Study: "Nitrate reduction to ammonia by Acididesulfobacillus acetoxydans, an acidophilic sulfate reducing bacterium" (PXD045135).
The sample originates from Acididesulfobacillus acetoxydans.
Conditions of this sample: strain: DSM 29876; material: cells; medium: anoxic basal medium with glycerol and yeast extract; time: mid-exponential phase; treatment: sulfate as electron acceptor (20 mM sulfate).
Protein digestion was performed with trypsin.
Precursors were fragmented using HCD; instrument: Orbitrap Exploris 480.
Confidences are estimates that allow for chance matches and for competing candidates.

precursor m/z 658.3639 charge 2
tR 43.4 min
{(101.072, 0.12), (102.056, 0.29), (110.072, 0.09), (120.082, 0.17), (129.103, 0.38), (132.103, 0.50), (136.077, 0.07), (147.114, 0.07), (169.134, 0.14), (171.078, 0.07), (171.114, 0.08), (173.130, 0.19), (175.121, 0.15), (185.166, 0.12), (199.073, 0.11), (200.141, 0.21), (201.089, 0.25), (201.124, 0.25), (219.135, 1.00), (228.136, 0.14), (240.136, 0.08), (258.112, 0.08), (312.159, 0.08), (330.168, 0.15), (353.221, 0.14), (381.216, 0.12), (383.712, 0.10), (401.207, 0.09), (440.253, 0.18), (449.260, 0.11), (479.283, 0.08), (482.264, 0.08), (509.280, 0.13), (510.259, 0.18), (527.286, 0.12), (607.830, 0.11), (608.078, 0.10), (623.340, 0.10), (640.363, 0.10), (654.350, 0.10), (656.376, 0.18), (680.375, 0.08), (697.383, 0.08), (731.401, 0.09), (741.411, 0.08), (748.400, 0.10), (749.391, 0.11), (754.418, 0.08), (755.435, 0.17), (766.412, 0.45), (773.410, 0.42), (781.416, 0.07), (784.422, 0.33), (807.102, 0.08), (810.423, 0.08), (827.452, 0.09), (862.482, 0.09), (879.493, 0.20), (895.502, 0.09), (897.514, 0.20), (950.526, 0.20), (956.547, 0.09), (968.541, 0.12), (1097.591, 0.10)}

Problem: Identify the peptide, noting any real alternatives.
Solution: QVGLELGSLAESL
Est. probability: 99%

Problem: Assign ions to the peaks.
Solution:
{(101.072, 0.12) a1, (102.056, 0.29) immonium E, (110.072, 0.09) ?, (120.082, 0.17) ?, (129.103, 0.38) ?, (132.103, 0.50) y1, (136.077, 0.07) ?, (147.114, 0.07) ?, (169.134, 0.14) ?, (171.078, 0.07) ?, (171.114, 0.08) internal GL, (173.130, 0.19) ?, (175.121, 0.15) ?, (185.166, 0.12) ?, (199.073, 0.11) ?, (200.141, 0.21) a2, (201.089, 0.25) internal AE, (201.124, 0.25) y2-H2O, (219.135, 1.00) y2, (228.136, 0.14) b2, (240.136, 0.08) ?, (258.112, 0.08) ?, (312.159, 0.08) ?, (330.168, 0.15) y3-H2O, (353.221, 0.14) ?, (381.216, 0.12) b4-NH3, (383.712, 0.10) ?, (401.207, 0.09) y4-H2O, (440.253, 0.18) ?, (449.260, 0.11) ?, (479.283, 0.08) ?, (482.264, 0.08) ?, (509.280, 0.13) b5-H2O, (510.259, 0.18) b5-NH3, (527.286, 0.12) b5, (607.830, 0.11) ?, (608.078, 0.10) ?, (623.340, 0.10) b6-NH3, (640.363, 0.10) b6, (654.350, 0.10) ?, (656.376, 0.18) ?, (680.375, 0.08) b7-NH3, (697.383, 0.08) b7, (731.401, 0.09) ?, (741.411, 0.08) ?, (748.400, 0.10) ?, (749.391, 0.11) ?, (754.418, 0.08) ?, (755.435, 0.17) ?, (766.412, 0.45) b8-H2O, (773.410, 0.42) ?, (781.416, 0.07) ?, (784.422, 0.33) b8, (807.102, 0.08) ?, (810.423, 0.08) ?, (827.452, 0.09) ?, (862.482, 0.09) ?, (879.493, 0.20) b9-H2O, (895.502, 0.09) ?, (897.514, 0.20) b9, (950.526, 0.20) b10-H2O, (956.547, 0.09) ?, (968.541, 0.12) b10, (1097.591, 0.10) b11}

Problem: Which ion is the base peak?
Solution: What appears at m/z 219.135 is y2, namely the last 2 residues (SL), charge 1+.

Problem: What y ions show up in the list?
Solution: y1 and y2.